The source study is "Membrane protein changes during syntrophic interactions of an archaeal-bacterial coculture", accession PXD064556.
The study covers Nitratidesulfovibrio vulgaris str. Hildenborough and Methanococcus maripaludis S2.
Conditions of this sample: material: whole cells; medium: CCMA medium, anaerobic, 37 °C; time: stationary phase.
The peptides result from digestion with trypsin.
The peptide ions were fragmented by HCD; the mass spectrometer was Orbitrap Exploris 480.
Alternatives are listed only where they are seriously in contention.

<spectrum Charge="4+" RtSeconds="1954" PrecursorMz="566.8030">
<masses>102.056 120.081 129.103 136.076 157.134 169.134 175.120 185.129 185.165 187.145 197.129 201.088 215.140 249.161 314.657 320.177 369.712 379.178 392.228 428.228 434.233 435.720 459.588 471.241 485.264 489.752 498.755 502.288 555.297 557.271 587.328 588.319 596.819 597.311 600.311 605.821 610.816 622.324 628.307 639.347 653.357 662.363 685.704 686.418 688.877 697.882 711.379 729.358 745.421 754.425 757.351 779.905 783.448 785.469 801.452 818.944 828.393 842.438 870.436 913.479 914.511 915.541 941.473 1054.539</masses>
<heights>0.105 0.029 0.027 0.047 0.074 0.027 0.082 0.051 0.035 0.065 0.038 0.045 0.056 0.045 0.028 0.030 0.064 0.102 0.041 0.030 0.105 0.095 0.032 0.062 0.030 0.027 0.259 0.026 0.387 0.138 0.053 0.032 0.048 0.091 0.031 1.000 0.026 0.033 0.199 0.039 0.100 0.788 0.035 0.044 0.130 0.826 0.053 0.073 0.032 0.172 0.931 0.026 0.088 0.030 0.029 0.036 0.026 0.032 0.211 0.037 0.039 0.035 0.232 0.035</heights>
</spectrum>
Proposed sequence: GRDVEAEIALTLEEVHGGGRR
Match confidence: 99%
Modifications: none; Formula: C94H158N32O33; Intensity explained: 89%; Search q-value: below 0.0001; From protein: DnaJ protein, putative (DVU_1876, Q72AW4); Residues: 141-161; Measured neutral mass: 2263.183 Da
Peaks accounted for: 175.120 [y1]; 502.288 [y5]; 639.347 [y6]; 320.177 [y6^2]; 369.712 [y7^2]; 434.233 [y8^2]; 498.755 [y9^2]; 555.297 [y10^2]; 605.821 [y11^2]; 662.363 [y12^2]; 697.882 [y13^2]; 754.425 [y14^2]; 818.944 [y15^2]; 428.228 [b4]; 557.271 [b5]; 628.307 [b6]; 314.657 [b6^2]; 757.351 [b7]; 379.178 [b7^2]; 870.436 [b8]; 435.720 [b8^2]; 941.473 [b9]; 471.241 [b9^2]; 485.264 [y5-NH3]; 622.324 [y6-NH3]; 489.752 [y9-H2O^2]; 596.819 [y11-H2O^2]; 597.311 [y11-NH3^2]; 653.357 [y12-H2O^2]; 688.877 [y13-H2O^2]; 745.421 [y14-H2O^2]; 600.311 [a6]; 729.358 [a7]; 842.438 [a8]; 913.479 [a9]; 157.134 [int. IA-CO]; 185.129 [int. IA]; 187.145 [int. LT-CO]; 197.129 [int. LT-H2O]; 201.088 [int. EA]; 215.140 [int. LT]; 102.056 [immonium E]